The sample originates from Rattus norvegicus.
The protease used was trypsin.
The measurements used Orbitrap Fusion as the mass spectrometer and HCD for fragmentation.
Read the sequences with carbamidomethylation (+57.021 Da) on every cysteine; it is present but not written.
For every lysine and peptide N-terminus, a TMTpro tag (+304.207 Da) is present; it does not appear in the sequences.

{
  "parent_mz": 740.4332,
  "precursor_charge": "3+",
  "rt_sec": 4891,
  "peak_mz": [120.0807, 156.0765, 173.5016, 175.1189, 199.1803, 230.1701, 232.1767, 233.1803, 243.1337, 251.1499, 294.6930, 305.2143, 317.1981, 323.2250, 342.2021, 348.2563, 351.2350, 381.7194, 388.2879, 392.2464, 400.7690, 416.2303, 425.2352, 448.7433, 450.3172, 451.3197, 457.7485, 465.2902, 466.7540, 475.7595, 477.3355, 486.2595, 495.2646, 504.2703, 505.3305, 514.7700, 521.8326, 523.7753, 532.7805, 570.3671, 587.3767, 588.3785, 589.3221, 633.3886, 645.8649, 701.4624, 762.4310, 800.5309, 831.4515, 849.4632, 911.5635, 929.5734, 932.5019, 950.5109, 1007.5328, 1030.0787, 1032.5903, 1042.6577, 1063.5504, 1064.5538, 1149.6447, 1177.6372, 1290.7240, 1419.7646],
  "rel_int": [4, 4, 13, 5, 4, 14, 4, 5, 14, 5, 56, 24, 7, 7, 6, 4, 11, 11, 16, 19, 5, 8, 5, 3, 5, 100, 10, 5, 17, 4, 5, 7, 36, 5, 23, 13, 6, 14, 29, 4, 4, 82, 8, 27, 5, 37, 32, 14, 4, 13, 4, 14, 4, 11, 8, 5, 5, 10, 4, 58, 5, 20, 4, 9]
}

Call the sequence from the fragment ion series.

For the precursor at m/z 740.4332 in charge state 3+, the neutral mass is 2218.278 Da.

y-ion ladder, read starting at the C-terminus, from H2O plus a proton (19.018):
y1 451.3197: +432.3019 = K(+304.21)
y2 588.3785: +137.0588 = H
y3 701.4624: +113.0839 = L/I
y4 800.5309: +99.0685 = V
y5 929.5734: +129.0425 = E
y6 1042.6577: +113.0843 = L/I
Whole peptide (MH+) minus the last y ion: 1176.63 = an open gap

Reading from the N-terminal end, the b series starts at a proton (1.007):
b1 392.2464: +391.2391 = S with the terminal +304.21
b2 505.3305: +113.0841 = L/I
b3 633.3886: +128.0581 = Q
b4 762.4310: +129.0424 = E
b5 849.4632: +87.0322 = S
b6 950.5109: +101.0477 = T
b7 1007.5328: +57.0219 = G
b8 1064.5538: +57.0210 = G
b9 1177.6372: +113.0834 = L/I
b10 1290.7240: +113.0868 = L/I
b11 1419.7646: +129.0406 = E

Record: peptide SIQESTGGIIEVLHK, matched; mass 2218.282 Da, calculated. Telling L from I takes more than these masses.

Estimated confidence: 99%
Peak assignments:
451.3197,y1+
588.3785,y2+
1064.5538,b8+
294.6930,y2++
701.4624,y3+
762.4310,b4+
633.3886,b3+
305.2143,intact tag
505.3305,b2+
1177.6372,b9+
392.2464,b1+
243.1337,internal-IE
800.5309,y4+
929.5734,y5+
849.4632,b5+
950.5109,b6+
351.2350,y3++
1042.6577,y6+
1419.7646,b11+
1007.5328,b7+
342.2021,internal-IEV
521.8326,y6++
1149.6447,a9+
251.1499,internal-LH
400.7690,y4++
465.2902,y5++
477.3355,a2+
570.3671,y2-H2O+
831.4515,b5-H2O+
1290.7240,b10+
932.5019,b6-H2O+
911.5635,y5-H2O+